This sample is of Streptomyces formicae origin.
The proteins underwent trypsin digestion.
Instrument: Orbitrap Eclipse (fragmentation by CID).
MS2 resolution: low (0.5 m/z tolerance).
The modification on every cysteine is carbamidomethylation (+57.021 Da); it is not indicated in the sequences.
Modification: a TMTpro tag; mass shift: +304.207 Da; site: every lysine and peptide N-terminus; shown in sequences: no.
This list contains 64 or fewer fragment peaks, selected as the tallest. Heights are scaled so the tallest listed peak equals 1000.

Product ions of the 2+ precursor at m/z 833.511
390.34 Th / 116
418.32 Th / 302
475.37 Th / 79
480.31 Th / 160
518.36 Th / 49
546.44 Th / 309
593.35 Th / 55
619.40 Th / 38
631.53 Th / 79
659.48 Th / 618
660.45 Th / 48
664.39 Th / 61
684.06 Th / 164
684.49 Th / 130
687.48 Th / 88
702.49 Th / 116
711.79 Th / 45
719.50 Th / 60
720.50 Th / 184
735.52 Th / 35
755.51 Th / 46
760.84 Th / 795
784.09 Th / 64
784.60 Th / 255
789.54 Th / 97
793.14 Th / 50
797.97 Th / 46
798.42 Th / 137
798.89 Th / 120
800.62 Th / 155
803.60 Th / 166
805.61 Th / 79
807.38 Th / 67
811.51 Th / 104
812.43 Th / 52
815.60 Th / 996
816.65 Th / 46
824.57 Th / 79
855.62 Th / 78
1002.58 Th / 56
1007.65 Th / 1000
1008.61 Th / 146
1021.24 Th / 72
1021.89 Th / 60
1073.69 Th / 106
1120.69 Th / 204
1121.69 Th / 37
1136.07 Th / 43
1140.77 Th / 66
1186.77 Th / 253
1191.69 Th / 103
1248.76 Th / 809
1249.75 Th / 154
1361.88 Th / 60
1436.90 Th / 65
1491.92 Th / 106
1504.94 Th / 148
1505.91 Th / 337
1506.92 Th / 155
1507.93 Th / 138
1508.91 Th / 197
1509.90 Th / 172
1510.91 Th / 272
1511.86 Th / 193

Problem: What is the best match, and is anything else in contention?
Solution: {"IGALPVFALPAHR": "99%"}

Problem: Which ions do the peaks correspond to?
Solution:
1007.65 y9+
1248.76 y12+
659.48 b4+
546.44 b3+
418.32 b1+
1186.77 b9+
1120.69 y10+
480.31 y4+
1249.75 y12+ M+1
1008.61 y9+ M+1
390.34 a1+
1073.69 b8+
1491.92 b12+
811.51 y7+
1191.69 y11+
475.37 b2+
631.53 a4+
824.57 p-H2O++
855.62 b6+
664.39 y6+
1002.58 b7+
593.35 y5+
812.43 y7+ M+1
518.36 a3+
660.45 b4+ M+1
1121.69 y10+ M+1

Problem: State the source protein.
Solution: 2,3-dihydroxybenzoate-AMP ligase (KY5_3430, A0A291QA61), residues 113 to 125.

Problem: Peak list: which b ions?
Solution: b1, b2, b3, b4, b6, b7, b8, b9 and b12.

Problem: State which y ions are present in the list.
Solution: y4, y5, y6, y7, y9, y10, y11 and y12.